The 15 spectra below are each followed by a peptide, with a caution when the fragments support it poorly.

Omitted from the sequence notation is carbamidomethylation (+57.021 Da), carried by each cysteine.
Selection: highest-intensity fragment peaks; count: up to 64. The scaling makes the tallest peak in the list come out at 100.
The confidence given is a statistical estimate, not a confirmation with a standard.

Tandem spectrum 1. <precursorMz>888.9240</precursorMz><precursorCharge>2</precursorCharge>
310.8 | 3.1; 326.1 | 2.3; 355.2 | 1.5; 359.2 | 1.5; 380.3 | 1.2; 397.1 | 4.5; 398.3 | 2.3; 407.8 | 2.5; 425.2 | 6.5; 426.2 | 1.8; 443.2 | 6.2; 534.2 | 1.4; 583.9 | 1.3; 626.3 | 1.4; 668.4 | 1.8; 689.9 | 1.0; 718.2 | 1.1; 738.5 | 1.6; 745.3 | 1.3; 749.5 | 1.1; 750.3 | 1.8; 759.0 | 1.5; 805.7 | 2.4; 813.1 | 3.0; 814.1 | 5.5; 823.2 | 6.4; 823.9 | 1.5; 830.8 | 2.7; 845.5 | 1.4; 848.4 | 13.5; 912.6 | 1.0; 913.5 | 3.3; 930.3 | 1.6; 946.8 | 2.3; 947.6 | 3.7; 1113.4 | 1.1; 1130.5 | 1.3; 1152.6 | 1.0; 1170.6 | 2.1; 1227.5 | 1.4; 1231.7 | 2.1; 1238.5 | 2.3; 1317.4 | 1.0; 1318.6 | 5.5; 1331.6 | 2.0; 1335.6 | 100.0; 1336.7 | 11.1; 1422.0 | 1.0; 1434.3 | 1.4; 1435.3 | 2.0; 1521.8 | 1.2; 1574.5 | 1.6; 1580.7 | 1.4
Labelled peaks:
y7 805.7
y12 1335.6
y12-NH3 1318.6
b5-NH3 425.2
b5-NH3 isotope 426.2
y12 isotope 1336.7
Putative peptide: GTPADNSSIESFHSSLK
Reliability: high

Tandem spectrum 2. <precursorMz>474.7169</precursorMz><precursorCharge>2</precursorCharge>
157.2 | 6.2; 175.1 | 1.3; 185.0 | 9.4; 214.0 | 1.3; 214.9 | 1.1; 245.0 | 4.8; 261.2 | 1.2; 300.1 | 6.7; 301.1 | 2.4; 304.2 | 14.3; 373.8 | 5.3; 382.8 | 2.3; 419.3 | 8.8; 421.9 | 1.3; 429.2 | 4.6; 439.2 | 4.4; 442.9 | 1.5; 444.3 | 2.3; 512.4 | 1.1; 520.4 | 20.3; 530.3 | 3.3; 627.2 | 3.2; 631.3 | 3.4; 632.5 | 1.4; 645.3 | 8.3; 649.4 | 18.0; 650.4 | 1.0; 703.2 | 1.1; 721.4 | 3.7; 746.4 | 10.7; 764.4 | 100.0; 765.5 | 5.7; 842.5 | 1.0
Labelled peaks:
y1 175.1
y2 304.2
y3 419.3
y4 520.4
y5 649.4
y6 764.4
y6^2 382.8
y7^2 439.2
b2 185.0
b3 300.1
b4 429.2
b5 530.3
b6 645.3
y5-H2O 631.3
y6-H2O^2 373.8
b6-H2O 627.2
y6-H2O or a7 746.4
y5 isotope 650.4
y6 isotope 765.5
Putative peptide: ALDETDER
Reliability: very high

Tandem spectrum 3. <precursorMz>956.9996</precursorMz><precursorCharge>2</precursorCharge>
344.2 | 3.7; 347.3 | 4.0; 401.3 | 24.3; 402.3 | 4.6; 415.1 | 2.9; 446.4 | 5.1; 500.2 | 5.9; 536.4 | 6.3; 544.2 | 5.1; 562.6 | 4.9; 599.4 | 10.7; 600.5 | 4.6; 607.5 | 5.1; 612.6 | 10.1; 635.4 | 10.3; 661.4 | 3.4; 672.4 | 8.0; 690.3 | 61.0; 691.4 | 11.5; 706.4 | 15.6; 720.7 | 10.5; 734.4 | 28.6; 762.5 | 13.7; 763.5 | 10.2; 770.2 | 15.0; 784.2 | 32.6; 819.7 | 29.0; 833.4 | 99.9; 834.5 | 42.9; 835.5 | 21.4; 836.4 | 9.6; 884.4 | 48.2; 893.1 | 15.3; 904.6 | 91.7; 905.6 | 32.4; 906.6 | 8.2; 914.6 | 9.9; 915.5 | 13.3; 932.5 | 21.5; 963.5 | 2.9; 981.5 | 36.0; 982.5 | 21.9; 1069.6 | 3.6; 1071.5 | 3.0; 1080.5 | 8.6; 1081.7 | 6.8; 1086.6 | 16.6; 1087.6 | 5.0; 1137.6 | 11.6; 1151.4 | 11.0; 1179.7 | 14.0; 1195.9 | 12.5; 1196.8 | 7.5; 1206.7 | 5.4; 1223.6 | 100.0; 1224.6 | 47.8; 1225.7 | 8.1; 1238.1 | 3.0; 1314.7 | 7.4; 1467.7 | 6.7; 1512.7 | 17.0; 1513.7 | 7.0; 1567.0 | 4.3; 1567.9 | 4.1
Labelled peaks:
y3 347.3
y4 446.4
y6 690.3
y8 884.4
y9 981.5
y10 1080.5
y12 1314.7
y14 1512.7
b3 401.3
b4 500.2
b5 599.4
b6 762.5
b7 833.4
b8 932.5
b10 1086.6
b11 1223.6
b11^2 612.6
b13 1467.7
b14 1567.0
b14^2 784.2
b15^2 819.7
y6-H2O 672.4
y9-H2O 963.5
b8-H2O 914.6
b8-NH3 915.5
b10-NH3 1069.6
b11-NH3 1206.7
a6 734.4
b3 isotope 402.3
b5 isotope 600.5
y6 isotope 691.4
b7 isotope 834.5
y9 isotope 982.5
y10 isotope 1081.7
b10 isotope 1087.6
b11 isotope 1224.6
y14 isotope 1513.7
b14 isotope 1567.9
Putative peptide: REDVVYAVPGHPFVAEK
Reliability: very high

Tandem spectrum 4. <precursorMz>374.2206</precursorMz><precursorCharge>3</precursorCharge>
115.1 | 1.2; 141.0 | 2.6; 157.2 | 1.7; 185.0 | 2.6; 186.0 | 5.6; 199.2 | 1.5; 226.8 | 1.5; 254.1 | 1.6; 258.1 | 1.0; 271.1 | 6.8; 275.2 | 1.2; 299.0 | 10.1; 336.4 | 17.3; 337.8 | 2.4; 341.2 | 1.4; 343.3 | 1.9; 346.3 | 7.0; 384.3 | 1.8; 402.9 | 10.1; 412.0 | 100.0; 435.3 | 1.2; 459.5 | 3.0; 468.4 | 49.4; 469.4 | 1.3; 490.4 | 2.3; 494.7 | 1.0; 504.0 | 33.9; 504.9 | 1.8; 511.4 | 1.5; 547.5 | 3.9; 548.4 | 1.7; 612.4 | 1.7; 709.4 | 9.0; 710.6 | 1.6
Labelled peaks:
y8^2 468.4
y9^2 504.0
y9^3 336.4
b3 186.0
b4 299.0
y7-H2O^2 402.9
y8-H2O^2 459.5
a4 271.1
y7^2 or y3 412.0
b8 or y6 709.4
Putative peptide: GGAILPTVHQK
Reliability: very high

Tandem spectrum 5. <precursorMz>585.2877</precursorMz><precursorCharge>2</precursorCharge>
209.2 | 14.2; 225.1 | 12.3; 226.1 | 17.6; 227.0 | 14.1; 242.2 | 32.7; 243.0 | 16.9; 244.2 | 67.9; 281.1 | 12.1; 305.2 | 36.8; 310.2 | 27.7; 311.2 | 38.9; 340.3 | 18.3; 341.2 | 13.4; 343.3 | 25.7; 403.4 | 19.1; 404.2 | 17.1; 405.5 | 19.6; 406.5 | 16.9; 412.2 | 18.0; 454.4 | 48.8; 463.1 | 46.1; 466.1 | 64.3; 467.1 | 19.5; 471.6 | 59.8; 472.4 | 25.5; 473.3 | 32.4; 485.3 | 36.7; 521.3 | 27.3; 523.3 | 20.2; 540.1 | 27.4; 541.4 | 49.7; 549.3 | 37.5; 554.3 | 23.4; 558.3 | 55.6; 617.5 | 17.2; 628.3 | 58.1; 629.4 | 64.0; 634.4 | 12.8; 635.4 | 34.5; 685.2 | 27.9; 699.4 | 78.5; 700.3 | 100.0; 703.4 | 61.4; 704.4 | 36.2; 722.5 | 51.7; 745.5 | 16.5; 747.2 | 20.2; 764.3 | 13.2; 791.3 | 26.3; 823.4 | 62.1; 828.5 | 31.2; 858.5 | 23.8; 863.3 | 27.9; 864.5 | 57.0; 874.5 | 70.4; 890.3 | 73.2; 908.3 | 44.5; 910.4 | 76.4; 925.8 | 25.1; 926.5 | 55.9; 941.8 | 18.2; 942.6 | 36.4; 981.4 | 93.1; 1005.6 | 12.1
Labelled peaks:
y2 244.2
y3 343.3
y5 635.4
y6 722.5
y7 823.4
y7^2 412.2
y8 910.4
y9 981.4
b9 926.5
y2-H2O 226.1
b3-H2O 242.2
b10-H2O 1005.6
Putative peptide: STASTSYEVPK
Reliability: very high

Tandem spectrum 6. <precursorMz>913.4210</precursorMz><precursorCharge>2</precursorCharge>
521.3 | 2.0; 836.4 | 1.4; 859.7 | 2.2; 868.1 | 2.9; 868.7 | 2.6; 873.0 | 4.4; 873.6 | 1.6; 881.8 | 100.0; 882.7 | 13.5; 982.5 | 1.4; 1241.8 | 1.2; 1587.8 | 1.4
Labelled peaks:
y4 521.3
Putative peptide: M(ox)RVNITLACTECGER
Reliability: low

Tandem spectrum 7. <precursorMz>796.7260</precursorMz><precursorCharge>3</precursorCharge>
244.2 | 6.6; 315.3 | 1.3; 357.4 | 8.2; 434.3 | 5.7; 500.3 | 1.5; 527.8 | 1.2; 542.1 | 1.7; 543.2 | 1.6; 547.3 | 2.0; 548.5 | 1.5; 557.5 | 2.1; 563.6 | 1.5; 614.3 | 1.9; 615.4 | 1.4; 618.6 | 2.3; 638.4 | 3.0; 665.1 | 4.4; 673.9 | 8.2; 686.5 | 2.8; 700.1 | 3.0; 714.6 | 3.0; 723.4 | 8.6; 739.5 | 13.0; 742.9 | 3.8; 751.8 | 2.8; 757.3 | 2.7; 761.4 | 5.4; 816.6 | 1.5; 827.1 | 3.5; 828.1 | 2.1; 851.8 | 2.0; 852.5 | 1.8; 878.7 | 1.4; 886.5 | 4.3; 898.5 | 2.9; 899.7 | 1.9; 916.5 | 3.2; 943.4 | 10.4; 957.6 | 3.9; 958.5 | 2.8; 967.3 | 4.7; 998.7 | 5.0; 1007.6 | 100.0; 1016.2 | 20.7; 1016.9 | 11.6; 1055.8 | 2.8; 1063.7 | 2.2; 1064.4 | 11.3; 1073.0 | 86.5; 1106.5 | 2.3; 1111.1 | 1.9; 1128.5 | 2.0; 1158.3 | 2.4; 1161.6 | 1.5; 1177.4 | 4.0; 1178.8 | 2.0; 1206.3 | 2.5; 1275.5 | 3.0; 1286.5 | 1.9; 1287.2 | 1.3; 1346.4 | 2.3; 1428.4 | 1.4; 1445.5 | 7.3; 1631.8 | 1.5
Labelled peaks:
y2 244.2
y7 757.3
y8 886.5
y9 943.4
b11 1128.5
b12 1275.5
b12^2 638.4
b13^2 673.9
b14 1445.5
b14^2 723.4
b15^2 751.8
b18^2 916.5
b20^2 1016.2
b21^2 1073.0
y7-H2O 739.5
b15-H2O^2 742.9
b20-H2O^2 1007.6
b7^2 or y3 357.4
b21-H2O^2 or b21-NH3^2 1064.4
Putative peptide: NAELNGNTNAEFAVGEAETVIPK
Reliability: high

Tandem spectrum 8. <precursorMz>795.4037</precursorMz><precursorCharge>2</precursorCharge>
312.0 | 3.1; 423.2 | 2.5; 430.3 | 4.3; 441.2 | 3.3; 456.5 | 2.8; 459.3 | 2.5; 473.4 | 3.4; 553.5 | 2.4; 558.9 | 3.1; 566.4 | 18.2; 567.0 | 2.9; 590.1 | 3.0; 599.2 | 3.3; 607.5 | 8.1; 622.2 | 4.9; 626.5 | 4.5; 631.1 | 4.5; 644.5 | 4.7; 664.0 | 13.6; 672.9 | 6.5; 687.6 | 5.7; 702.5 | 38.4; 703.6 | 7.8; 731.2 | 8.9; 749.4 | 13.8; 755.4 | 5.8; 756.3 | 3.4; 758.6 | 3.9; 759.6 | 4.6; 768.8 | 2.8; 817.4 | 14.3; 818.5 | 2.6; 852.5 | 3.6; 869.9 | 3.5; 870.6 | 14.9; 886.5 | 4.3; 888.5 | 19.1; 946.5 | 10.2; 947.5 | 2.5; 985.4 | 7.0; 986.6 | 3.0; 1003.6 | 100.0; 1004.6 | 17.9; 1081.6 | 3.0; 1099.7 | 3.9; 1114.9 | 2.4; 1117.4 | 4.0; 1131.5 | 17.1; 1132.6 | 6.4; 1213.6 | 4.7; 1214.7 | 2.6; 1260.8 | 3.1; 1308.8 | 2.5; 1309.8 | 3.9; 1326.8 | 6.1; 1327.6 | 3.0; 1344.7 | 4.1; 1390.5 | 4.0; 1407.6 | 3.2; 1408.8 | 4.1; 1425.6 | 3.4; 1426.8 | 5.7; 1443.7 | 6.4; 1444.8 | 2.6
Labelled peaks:
y4 473.4
y6 702.5
y7 817.4
y8 946.5
y9 1003.6
y10 1131.5
y10^2 566.4
y12^2 687.6
y13^2 731.2
b4 459.3
b6 644.5
b8 888.5
b12 1344.7
y9-H2O 985.4
b4-H2O 441.2
b6-H2O 626.5
b7-H2O 755.4
b8-H2O 870.6
b11-H2O 1213.6
b11-H2O^2 607.5
b12-H2O 1326.8
b12-H2O^2 664.0
b13-H2O 1425.6
b13-NH3 1426.8
y6 isotope 703.6
y7 isotope 818.5
y8 isotope 947.5
y9 isotope 1004.6
y10 isotope 1132.6
Putative peptide: ESLEKGEDTQNLVK
Reliability: very high

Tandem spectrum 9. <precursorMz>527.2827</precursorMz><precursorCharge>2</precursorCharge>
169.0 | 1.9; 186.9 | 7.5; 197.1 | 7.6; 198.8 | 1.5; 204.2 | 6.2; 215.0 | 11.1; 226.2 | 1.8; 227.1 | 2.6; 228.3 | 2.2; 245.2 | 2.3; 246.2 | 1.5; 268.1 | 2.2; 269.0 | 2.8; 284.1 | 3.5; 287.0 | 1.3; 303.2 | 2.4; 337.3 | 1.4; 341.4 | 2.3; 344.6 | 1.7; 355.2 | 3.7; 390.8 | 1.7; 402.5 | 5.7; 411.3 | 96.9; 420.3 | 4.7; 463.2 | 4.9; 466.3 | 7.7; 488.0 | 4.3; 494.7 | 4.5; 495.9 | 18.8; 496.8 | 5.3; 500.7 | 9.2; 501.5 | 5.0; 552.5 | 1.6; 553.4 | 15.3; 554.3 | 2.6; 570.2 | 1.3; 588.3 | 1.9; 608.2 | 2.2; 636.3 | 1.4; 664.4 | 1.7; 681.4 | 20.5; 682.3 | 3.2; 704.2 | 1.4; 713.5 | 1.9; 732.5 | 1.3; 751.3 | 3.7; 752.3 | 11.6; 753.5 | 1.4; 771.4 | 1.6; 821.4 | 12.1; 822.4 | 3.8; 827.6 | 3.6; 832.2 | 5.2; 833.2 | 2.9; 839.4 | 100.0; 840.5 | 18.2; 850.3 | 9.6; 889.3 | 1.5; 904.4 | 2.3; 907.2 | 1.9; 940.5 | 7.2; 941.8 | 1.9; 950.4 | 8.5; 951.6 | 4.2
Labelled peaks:
y2 204.2
y3 303.2
y4 466.3
y5 553.4
y6 681.4
y6^2 341.4
y7 752.3
y8 839.4
y8^2 420.3
y9 940.5
b2 215.0
b7 751.3
b8 850.3
y8-H2O 821.4
y8-H2O^2 411.3
b2-H2O 197.1
b3-H2O 284.1
b4-H2O 355.2
y5 isotope 554.3
y6 isotope 682.3
y8 isotope 840.5
Putative peptide: LTSAQSYVGK
Reliability: very high

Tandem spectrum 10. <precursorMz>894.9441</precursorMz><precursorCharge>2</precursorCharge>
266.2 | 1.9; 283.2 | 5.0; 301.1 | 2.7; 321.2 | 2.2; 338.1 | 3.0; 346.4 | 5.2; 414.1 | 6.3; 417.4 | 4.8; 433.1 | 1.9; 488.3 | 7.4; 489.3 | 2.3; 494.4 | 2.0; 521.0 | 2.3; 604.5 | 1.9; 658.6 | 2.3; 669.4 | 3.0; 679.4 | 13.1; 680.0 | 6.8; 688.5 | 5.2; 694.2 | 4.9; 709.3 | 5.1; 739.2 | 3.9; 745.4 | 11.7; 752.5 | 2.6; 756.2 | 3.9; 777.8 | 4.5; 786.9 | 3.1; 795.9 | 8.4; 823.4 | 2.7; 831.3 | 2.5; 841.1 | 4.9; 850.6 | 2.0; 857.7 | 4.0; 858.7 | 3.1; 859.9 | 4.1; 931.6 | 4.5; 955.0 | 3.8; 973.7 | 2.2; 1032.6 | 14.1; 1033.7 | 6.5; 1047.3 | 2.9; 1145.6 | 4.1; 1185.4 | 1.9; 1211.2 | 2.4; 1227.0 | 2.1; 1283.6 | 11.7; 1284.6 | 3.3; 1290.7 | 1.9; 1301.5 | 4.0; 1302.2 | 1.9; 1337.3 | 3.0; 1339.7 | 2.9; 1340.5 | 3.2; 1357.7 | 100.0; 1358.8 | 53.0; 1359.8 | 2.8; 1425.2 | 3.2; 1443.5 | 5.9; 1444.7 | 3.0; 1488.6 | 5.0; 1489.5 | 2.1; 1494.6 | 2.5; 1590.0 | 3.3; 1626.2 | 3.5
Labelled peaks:
y3 346.4
y4 417.4
y5 488.3
y7 688.5
y9 931.6
y10 1032.6
y11 1145.6
y13 1357.7
y13^2 679.4
y14^2 745.4
b3 301.1
b12 1301.5
y13-H2O 1339.7
b3-H2O 283.2
b4-H2O 414.1
b7-H2O 739.2
b12-H2O 1283.6
y5 isotope 489.3
y10 isotope 1033.7
y13 isotope 1358.8
Putative peptide: AQTMPDLTDQTVAAAQK
Reliability: very high

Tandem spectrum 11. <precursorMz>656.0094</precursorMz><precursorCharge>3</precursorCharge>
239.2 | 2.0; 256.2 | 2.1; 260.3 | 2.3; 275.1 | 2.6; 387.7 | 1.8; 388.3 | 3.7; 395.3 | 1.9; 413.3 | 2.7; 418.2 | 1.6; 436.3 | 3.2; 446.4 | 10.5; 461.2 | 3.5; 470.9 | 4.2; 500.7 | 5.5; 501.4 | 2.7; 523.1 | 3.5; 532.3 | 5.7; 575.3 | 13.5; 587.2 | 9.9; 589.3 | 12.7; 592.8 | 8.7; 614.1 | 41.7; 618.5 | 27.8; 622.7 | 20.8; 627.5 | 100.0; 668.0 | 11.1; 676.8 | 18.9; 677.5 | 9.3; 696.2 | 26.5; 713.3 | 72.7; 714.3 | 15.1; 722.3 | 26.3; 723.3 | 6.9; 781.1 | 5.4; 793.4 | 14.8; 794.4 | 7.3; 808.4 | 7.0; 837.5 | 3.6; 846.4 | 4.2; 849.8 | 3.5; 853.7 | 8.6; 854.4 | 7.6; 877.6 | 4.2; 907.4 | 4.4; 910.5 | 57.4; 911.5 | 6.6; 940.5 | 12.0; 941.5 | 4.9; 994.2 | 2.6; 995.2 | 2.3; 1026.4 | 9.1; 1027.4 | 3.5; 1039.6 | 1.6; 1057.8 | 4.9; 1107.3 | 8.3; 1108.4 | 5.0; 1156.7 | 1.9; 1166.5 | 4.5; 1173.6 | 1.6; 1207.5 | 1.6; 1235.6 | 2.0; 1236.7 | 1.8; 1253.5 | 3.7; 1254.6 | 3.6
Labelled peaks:
y2 260.3
y3 446.4
y4 575.3
y5 722.3
y6 793.4
y7 940.5
y10 1253.5
y10^2 627.5
y11^2 676.8
y14^2 846.4
b2 275.1
b6 713.3
b9 1026.4
b10 1173.6
b10^2 587.2
b11^2 622.7
b12^2 696.2
b14^2 853.7
b15^2 910.5
y11-H2O^2 668.0
y14-H2O^2 837.5
b11-H2O^2 614.1
b6 isotope 714.3
y5 isotope 723.3
y6 isotope 794.4
y7 isotope 941.5
b9 isotope 1027.4
y10 isotope 1254.6
Putative peptide: NCLLLVPSEFAFEWIK
Reliability: very high

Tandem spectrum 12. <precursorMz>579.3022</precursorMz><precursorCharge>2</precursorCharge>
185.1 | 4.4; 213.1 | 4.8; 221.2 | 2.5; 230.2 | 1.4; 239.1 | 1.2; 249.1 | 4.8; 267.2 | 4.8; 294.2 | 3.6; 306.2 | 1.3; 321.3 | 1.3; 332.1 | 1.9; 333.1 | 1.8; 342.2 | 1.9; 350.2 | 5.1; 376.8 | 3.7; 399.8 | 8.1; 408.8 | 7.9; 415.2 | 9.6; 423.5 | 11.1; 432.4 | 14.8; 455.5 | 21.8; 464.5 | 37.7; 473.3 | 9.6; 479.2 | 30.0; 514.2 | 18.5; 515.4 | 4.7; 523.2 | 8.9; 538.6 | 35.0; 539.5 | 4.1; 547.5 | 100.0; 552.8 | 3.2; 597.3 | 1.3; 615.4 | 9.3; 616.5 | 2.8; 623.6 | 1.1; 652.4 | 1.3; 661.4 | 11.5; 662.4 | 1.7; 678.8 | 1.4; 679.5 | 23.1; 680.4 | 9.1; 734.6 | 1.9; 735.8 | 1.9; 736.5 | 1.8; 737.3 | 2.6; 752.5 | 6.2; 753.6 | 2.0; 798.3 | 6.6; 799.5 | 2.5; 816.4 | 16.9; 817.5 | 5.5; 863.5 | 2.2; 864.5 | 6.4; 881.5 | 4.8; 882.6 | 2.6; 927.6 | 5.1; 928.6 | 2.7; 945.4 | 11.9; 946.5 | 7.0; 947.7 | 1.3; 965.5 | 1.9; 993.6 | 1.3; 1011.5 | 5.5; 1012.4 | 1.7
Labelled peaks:
y2 294.2
y4 479.2
y7 816.4
y7^2 408.8
y8 945.4
y8^2 473.3
y9^2 523.2
b2 213.1
b7 736.5
b8 864.5
b9 1011.5
y7-H2O^2 399.8
y8-H2O 927.6
y8-H2O^2 464.5
a2 185.1
b6-H2O or y6-H2O 661.4
b6 or y6 679.5
y7 isotope 817.5
y8-H2O isotope 928.6
y8 isotope 946.5
b9 isotope 1012.4
Putative peptide: LVEHTVGQM(ox)K
Reliability: very high

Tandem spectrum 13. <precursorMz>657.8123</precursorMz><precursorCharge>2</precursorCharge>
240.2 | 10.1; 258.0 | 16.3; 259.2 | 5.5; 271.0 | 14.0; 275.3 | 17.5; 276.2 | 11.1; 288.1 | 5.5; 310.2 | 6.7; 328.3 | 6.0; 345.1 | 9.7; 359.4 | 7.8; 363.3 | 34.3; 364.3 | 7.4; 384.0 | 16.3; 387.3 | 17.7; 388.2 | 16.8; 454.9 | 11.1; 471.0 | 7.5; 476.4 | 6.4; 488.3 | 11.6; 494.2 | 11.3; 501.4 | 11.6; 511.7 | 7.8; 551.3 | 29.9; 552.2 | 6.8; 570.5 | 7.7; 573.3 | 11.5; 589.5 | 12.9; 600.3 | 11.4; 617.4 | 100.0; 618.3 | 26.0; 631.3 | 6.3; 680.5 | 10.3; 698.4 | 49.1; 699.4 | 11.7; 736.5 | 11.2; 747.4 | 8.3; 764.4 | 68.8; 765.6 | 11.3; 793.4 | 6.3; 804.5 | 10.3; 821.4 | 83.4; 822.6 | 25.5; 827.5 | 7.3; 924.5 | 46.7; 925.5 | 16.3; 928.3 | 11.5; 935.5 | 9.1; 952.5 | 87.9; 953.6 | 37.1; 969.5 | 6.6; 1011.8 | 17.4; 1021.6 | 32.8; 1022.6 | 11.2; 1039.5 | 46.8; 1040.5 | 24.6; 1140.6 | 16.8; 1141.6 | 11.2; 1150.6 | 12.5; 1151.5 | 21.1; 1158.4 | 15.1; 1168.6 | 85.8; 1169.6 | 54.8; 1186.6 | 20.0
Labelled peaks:
y2 276.2
y3 363.3
y4 494.2
y5 551.3
y6 698.4
y7 827.5
y8 928.3
b2 288.1
b3 387.3
b4 488.3
b5 617.4
b6 764.4
b7 821.4
b8 952.5
b9 1039.5
b10 1168.6
b5-NH3 600.3
b6-NH3 747.4
b7-NH3 804.5
b8-NH3 935.5
b9-H2O 1021.6
b10-NH3 1151.5
a3 359.4
a7 793.4
y3 isotope 364.3
y5 isotope 552.2
b5 isotope 618.3
y6 isotope 699.4
b6 isotope 765.6
b7 isotope 822.6
b8 isotope 953.6
b9-H2O isotope 1022.6
b9 isotope 1040.5
b10 isotope 1169.6
Putative peptide: RMVTEFGMSEK
Reliability: very high

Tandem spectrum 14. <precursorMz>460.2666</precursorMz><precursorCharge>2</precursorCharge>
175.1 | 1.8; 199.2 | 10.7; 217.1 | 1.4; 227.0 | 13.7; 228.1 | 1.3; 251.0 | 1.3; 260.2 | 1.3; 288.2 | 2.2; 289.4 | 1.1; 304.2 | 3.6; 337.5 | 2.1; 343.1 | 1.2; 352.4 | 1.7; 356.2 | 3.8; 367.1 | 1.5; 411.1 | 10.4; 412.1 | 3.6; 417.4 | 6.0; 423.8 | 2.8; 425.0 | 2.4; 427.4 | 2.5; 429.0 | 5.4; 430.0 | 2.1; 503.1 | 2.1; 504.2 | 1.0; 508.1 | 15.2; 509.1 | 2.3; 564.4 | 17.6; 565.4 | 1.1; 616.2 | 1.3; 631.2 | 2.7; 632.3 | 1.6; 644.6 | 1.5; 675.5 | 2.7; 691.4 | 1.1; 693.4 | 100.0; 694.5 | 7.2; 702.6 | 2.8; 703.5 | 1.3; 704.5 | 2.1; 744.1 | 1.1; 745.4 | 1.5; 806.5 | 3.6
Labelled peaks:
y2 304.2
y3 417.4
y4 564.4
y5 693.4
y6 806.5
b2 227.0
b3 356.2
y5-H2O 675.5
a2 199.2
y4 isotope 565.4
y5 isotope 694.5
Putative peptide: IIEFIER
Reliability: very high

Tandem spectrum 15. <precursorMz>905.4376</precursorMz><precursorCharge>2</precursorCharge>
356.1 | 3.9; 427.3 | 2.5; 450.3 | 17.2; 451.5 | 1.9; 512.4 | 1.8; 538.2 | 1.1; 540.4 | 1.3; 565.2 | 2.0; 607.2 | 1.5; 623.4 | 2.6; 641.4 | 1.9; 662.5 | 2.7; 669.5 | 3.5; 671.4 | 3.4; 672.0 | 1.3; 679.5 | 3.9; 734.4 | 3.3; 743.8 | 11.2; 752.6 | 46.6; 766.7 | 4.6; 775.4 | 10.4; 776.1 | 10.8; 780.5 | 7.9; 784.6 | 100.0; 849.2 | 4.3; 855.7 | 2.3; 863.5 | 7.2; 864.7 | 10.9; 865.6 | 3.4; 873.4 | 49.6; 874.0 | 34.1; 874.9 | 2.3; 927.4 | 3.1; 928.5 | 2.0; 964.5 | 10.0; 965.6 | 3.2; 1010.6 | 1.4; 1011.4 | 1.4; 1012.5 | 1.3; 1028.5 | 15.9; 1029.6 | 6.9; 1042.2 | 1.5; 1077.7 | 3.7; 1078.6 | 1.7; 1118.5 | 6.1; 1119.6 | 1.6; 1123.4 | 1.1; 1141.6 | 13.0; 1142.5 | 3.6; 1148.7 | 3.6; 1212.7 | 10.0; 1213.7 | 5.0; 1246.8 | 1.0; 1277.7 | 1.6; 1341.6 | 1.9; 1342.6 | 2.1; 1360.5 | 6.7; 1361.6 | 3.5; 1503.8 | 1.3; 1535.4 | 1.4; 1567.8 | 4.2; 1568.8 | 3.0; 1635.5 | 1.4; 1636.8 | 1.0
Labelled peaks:
y3 450.3
y5 679.5
y6 780.5
y7 927.4
y8 1028.5
y9 1141.6
y10 1212.7
y11^2 671.4
y13 1567.8
y13^2 784.6
y14^2 849.2
b6 669.5
y13-H2O^2 775.4
b12-H2O 1342.6
y3 isotope 451.5
y7 isotope 928.5
y8 isotope 1029.6
y9 isotope 1142.5
y10 isotope 1213.7
y13 isotope 1568.8
Putative peptide: IEPEEALTM(ox)TNDKFR
Reliability: very high

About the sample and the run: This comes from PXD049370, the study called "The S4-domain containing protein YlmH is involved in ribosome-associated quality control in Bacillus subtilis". Taxon: Bacillus subtilis subsp. subtilis str. 168. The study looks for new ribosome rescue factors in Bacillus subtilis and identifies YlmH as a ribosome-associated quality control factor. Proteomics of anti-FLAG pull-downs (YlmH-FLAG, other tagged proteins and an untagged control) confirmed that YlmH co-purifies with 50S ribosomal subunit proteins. Enzymatic digestion was performed using trypsin. The peptides were measured on Q Exactive Plus. MS2 resolution: low (0.5 m/z tolerance).